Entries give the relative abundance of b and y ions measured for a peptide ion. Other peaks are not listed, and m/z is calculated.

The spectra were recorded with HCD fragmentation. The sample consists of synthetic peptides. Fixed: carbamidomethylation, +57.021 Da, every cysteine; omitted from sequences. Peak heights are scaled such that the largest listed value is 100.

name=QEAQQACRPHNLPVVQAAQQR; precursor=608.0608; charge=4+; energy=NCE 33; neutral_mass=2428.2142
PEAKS
{175.119, 10} y1+
{258.108, 6} b2+
{303.178, 8} y2+
{329.146, 6} b3+
{351.188, 3} y6++
{400.722, 3} y7++
{431.236, 19} y3+
{440.867, 10} b11+++
{478.562, 16} b12+++
{498.783, 7} y9++
{502.273, 50} y4+
{543.935, 4} b14+++
{573.310, 100} y5+
{603.775, 9} b10++
{660.797, 19} b11++
{701.369, 72} y6+
{717.339, 48} b12++
{765.865, 12} b13++
{800.437, 30} y7+
{815.399, 33} b14++
{864.934, 14} b15++
{899.506, 6} y8+
{972.432, 4} b8+
{996.559, 16} y9+
{1433.670, 3} b12+

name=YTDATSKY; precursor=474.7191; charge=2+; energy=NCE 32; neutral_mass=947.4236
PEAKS
{182.081, 35} y1+
{265.118, 59} b2+
{310.176, 97} y2+
{380.145, 23} b3+
{384.182, 3} b7++
{393.187, 2} y7++
{397.208, 69} y3+
{451.182, 4} b4+
{498.256, 44} y4+
{569.293, 56} y5+
{684.320, 100} y6+
{767.357, 16} b7+
{785.368, 73} y7+

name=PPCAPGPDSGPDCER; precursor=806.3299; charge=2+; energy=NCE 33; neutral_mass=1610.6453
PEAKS
{175.119, 10} y1+
{195.113, 4} b2+
{304.162, 1} y2+
{355.143, 31} b3+
{426.181, 43} b4+
{464.192, 32} y3+
{516.706, 5} y9++
{523.233, 2} b5+
{545.217, 2} y10++
{579.219, 1} y4+
{580.255, 4} b6+
{593.743, 48} y11++
{629.262, 11} y12++
{676.272, 4} y5+
{709.277, 2} y13++
{733.293, 8} y6+
{757.804, 36} y14++
{792.334, 22} b8+
{820.325, 49} y7+
{879.367, 2} b9+
{935.352, 3} y8+
{936.388, 3} b10+
{1032.405, 13} y9+
{1089.427, 15} y10+
{1148.468, 10} b12+
{1186.479, 100} y11+
{1257.516, 18} y12+
{1417.547, 9} y13+
{1437.541, 1} b14+
{1514.600, 6} y14+

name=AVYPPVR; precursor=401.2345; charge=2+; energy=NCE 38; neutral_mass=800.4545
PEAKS
{171.113, 28} b2+
{175.119, 92} y1+
{234.650, 35} y4++
{371.240, 67} y3+
{468.293, 100} y4+
{631.356, 47} y5+

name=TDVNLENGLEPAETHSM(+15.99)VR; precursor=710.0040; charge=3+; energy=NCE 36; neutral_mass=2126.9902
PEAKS
{175.119, 23} y1+
{217.082, 81} b2+
{316.150, 18} b3+
{323.160, 4} y5++
{430.193, 18} b4+
{473.724, 4} y8++
{508.255, 20} y4+
{522.251, 74} y9++
{543.277, 7} b5+
{645.314, 16} y5+
{671.825, 4} y12++
{672.320, 6} b6+
{746.361, 23} y6+
{793.367, 5} y14++
{875.404, 12} y7+
{946.441, 7} y8+
{1043.494, 100} y9+
{1172.536, 20} y10+

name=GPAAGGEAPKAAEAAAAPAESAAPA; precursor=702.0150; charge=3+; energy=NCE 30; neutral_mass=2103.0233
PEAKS
{155.081, 1} b2+
{187.108, 100} y2+
{226.119, 2} b3+
{258.145, 6} y3+
{297.156, 3} b4+
{354.177, 1} b5+
{411.199, 1} b6+
{540.241, 2} b7+
{554.275, 1} b13++
{589.794, 2} b14++
{611.278, 4} b8+
{625.312, 6} b15++
{660.831, 13} b16++
{696.349, 15} b17++
{744.876, 2} b18++
{747.383, 1} y17++
{780.394, 3} b19++
{836.426, 1} b10+
{844.916, 2} b20++
{888.432, 2} b21++
{907.463, 1} b11+
{923.950, 1} b22++
{1107.543, 1} b13+
{1178.580, 1} b14+
{1249.617, 1} b15+
{1320.654, 3} b16+
{1391.691, 14} b17+

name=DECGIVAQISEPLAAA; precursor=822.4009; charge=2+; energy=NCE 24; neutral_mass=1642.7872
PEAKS
{161.092, 22} y2+
{232.129, 16} y3+
{245.077, 2} b2+
{345.213, 1} y4+
{405.107, 10} b3+
{442.266, 100} y5+
{462.129, 21} b4+
{571.309, 10} y6+
{575.213, 57} b5+
{658.341, 18} y7+
{674.281, 48} b6+
{745.319, 26} b7+
{771.425, 24} y8+
{873.377, 31} b8+
{899.483, 13} y9+
{970.520, 15} y10+
{986.461, 42} b9+
{1069.589, 6} y11+
{1073.493, 7} b10+
{1202.536, 16} b11+
{1412.673, 3} b13+
{1483.710, 2} b14+

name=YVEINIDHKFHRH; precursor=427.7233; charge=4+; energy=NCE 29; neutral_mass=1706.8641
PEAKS
{156.077, 48} y1+
{225.122, 10} y3++
{263.139, 20} b2+
{287.825, 7} y6+++
{298.656, 3} y4++
{312.178, 11} y2+
{362.704, 16} y5++
{363.862, 2} y8+++
{392.182, 14} b3+
{401.876, 9} y9+++
{431.233, 68} y6++
{439.571, 6} y10+++
{449.237, 19} y3+
{482.585, 3} y11+++
{488.747, 50} y7++
{505.266, 5} b4+
{515.608, 4} y12+++
{545.289, 33} y8++
{596.305, 30} y4+
{602.310, 100} y9++
{619.309, 2} b5+
{658.852, 56} y10++
{723.373, 28} y11++
{724.400, 23} y5+
{861.459, 6} y6+
{976.486, 4} y7+

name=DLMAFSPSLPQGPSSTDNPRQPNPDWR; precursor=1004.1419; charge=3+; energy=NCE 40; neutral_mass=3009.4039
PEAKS
{175.119, 24} y1+
{229.118, 35} b2+
{344.164, 11} y5++
{360.159, 20} b3+
{361.198, 100} y2+
{431.196, 11} b4+
{583.297, 3} y9++
{640.318, 7} y10++
{784.374, 7} y6+
{912.425, 7} y16++
{912.432, 7} y7+
{1024.980, 3} y18++
{1068.533, 2} y8+
{1165.586, 3} y9+